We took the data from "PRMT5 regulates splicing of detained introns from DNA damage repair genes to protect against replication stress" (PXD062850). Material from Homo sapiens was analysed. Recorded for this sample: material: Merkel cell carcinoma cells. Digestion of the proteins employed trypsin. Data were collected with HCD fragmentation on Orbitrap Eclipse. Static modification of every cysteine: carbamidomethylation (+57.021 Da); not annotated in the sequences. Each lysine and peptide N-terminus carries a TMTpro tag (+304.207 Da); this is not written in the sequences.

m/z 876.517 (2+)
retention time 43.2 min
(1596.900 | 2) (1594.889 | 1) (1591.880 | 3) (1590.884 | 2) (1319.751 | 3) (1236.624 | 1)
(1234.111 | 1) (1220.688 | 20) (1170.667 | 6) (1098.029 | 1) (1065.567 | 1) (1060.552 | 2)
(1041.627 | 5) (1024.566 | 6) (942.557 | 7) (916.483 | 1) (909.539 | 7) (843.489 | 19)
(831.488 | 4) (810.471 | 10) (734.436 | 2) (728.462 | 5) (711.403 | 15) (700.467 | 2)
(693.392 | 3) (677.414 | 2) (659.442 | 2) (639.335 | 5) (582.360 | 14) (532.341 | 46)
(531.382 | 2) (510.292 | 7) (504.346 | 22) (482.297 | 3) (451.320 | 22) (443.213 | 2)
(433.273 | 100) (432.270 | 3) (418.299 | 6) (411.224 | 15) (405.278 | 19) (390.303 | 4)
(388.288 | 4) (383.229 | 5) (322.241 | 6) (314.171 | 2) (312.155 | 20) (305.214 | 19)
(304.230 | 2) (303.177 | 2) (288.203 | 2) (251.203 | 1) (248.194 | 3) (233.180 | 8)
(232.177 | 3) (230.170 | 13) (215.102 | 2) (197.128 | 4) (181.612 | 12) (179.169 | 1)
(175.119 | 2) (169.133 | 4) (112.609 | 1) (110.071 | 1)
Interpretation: QVPVDVVEMK (0.99)
PTMs: only the fixed ones | Molecular formula: C66[13C]14H136N14[15N]4O22S | Calculated monoisotopic mass: 1751.0148 Da | Matched intensity: 79% | Bond coverage: 8 of 9 | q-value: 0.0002 | Species: Homo sapiens | Observed mass: 1751.019 Da
Peak assignments:
- internal-VP-CO, 169.133
- internal-VP, 197.128
- internal-VD, 215.102
- tag ion, 305.214
- internal-PVD, 312.155
- internal-VDV, 314.171
- a1, 405.278
- internal-VPVD, 411.224
- b1, 433.273
- internal-DVVE, 443.213
- y1, 451.320
- a2, 504.346
- internal-PVDVV, 510.292
- b2, 532.341
- y2, 582.360
- internal-PVDVVE, 639.335
- y3-H2O, 693.392
- a4, 700.467
- y3, 711.403
- b4, 728.462
- y4, 810.471
- b5, 843.489
- y5, 909.539
- b6, 942.557
- y6, 1024.566
- b7, 1041.627
- b8, 1170.667
- y8, 1220.688
- y9, 1319.751